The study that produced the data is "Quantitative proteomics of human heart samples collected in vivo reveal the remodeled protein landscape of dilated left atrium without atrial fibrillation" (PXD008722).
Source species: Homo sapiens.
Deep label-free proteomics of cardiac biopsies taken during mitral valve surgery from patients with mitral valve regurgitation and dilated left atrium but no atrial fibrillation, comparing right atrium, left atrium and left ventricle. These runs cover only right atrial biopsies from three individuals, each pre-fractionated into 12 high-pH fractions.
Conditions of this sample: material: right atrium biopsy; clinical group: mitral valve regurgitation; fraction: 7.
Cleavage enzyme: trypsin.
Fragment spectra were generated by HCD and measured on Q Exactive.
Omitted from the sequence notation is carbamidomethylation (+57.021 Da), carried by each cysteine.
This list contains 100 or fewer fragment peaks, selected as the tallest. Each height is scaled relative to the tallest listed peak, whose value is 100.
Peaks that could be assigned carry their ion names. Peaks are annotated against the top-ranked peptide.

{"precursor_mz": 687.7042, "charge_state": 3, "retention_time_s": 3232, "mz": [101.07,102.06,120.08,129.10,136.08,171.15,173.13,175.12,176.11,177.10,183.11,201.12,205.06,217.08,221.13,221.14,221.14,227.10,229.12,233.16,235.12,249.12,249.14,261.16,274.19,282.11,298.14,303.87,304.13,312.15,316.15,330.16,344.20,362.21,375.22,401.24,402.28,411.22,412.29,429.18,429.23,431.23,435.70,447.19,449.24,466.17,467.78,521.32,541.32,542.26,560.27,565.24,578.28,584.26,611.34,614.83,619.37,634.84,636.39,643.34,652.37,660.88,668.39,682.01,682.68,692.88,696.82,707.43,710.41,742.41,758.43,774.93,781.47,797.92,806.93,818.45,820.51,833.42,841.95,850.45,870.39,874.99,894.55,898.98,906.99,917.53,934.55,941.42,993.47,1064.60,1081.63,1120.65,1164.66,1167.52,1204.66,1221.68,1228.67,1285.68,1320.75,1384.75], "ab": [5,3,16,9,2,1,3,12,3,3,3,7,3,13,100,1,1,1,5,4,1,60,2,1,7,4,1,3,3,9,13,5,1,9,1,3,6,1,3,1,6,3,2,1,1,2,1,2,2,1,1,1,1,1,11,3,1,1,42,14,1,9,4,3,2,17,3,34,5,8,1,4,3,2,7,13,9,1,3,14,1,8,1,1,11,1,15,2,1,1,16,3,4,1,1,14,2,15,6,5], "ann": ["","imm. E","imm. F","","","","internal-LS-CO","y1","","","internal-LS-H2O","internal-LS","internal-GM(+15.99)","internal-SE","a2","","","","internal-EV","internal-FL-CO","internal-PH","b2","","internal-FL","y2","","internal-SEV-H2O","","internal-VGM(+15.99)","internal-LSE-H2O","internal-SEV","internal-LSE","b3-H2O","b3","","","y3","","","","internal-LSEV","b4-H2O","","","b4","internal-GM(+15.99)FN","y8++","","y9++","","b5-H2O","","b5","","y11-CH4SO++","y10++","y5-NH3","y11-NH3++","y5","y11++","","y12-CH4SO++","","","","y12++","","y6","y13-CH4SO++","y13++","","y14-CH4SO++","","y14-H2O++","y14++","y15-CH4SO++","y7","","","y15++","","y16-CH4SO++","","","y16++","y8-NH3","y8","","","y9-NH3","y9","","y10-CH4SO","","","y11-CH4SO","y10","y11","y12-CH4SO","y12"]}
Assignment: TFLSEVVGM(+15.99)FNIAPHKVR
Posterior probability: 99%
Not ruled out: nothing close
Backbone bonds with an ion: 15 of 17
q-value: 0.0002
Source protein: Collagen alpha-6(VI) chain (COL6A6, A6NMZ7)
Location: 457-474
Precursor neutral mass: 2060.091 Da
Residues the ladder does not order: T1-F2, P14-H15